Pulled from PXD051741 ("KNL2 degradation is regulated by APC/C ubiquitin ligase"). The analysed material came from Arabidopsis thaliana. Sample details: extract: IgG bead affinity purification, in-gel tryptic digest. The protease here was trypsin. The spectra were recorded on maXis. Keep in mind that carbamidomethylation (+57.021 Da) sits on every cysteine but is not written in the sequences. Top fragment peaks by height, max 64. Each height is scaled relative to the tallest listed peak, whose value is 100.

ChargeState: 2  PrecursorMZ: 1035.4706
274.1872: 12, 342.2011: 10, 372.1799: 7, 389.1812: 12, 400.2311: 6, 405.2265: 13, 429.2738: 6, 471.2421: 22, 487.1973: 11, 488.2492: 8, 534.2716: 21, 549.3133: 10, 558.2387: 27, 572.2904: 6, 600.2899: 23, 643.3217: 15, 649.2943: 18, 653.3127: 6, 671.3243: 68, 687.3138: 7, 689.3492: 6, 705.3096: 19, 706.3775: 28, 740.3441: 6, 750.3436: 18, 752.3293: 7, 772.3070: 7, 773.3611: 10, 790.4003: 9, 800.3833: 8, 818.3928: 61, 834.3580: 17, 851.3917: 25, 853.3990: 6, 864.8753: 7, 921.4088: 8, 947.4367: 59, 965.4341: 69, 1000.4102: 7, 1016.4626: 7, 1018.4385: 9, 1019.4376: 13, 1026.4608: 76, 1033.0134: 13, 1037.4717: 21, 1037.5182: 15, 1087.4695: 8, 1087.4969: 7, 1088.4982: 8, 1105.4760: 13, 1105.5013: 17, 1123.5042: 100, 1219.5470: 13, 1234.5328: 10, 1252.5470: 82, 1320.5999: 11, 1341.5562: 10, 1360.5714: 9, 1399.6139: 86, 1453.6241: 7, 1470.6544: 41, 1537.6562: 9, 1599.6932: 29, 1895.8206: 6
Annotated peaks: 274.1872 y2, 405.2265 y3, 534.2716 y4, 649.2943 y5, 750.3436 y6, 851.3917 y7, 965.4341 y8, 1123.5042 y10, 1252.5470 y11, 1399.6139 y12, 1470.6544 y13, 1599.6932 y14, 864.8753 y15++, 921.4088 y16++, 342.2011 b3, 471.2421 b4, 600.2899 b5, 671.3243 b6, 818.3928 b7, 947.4367 b8, 1105.5013 b10, 1219.5470 b11, 1320.5999 b12, 1895.8206 b17, 834.3580 y7-NH3, 1019.4376 y9-NH3, 1234.5328 y11-H2O, 1453.6241 y13-NH3, 653.3127 b6-H2O, 800.3833 b7-H2O, 1016.4626 b9-H2O, 1087.4969 b10-H2O, 572.2904 a5, 790.4003 a7, 1026.4608 prec-H2O++, 1088.4982 b10-H2O M+1
Putative peptide: IDLEEAFESANTTDEMVR
How sure: 0.99
Molecular formula: C86H136N22O35S | Calculated mass: 2068.9259 Da | Matched intensity: 76% | Backbone bonds with an ion: 15 of 17 | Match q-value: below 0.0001 | Order taken from the database: I1-D2, S9-A10